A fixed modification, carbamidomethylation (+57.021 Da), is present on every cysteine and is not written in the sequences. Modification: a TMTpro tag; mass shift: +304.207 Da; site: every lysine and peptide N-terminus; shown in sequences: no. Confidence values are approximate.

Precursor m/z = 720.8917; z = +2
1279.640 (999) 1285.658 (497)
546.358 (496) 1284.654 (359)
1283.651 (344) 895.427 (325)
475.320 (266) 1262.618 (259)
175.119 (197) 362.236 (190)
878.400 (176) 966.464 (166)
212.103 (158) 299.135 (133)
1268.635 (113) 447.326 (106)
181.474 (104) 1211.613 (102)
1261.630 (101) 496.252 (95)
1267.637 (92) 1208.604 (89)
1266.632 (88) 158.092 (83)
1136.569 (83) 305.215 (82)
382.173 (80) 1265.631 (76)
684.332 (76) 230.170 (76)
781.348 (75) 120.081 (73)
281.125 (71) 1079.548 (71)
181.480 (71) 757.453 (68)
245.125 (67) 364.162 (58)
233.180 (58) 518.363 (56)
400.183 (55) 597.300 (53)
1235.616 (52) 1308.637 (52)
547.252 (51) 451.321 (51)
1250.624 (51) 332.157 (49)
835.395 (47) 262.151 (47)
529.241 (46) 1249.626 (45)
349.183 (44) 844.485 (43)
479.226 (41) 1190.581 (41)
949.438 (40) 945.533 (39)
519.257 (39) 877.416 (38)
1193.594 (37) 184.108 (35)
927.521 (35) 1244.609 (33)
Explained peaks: 120.08 -> immonium F, 158.09 -> y1-NH3, 175.12 -> y1, 245.13 -> y2-NH3, 262.15 -> y2, 281.13 -> internal PNS-H2O, 299.14 -> internal PNS, 305.22 -> whole tag, 332.16 -> y3-NH3, 349.18 -> y3, 362.24 -> b1, 400.18 -> internal PNST, 447.33 -> a2, 475.32 -> b2, 479.23 -> y4-NH3, 496.25 -> y4, 518.36 -> a3, 546.36 -> b3, 547.25 -> internal PNSTF, 597.30 -> y5, 684.33 -> y6, 757.45 -> b5, 781.35 -> y7-NH3, 844.49 -> b6, 877.42 -> y8-H2O, 878.40 -> y8-NH3, 895.43 -> y8, 927.52 -> b7-H2O, 945.53 -> b7, 949.44 -> y9-NH3, 966.46 -> y9, 1079.55 -> y10
Leading candidate: GLAPNSTFSSR
Match probability: 99%
Calculated monoisotopic mass: 1439.7693 Da | Mass error: -0.3 ppm | Protein: 480-kDa ankyrinG (Ank3, W6PPR4) | Location: 1612-1622 | Taxon: Mus musculus

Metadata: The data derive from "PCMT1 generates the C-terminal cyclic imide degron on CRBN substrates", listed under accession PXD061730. The study covers Homo sapiens and Mus musculus. Conditions of this sample: run type: fraction series; material: hippocampus; tmt channels: wild type and Crbn knockout mice (4 each); fraction: 14. Proteins were digested with trypsin. Measured on Orbitrap Eclipse (HCD).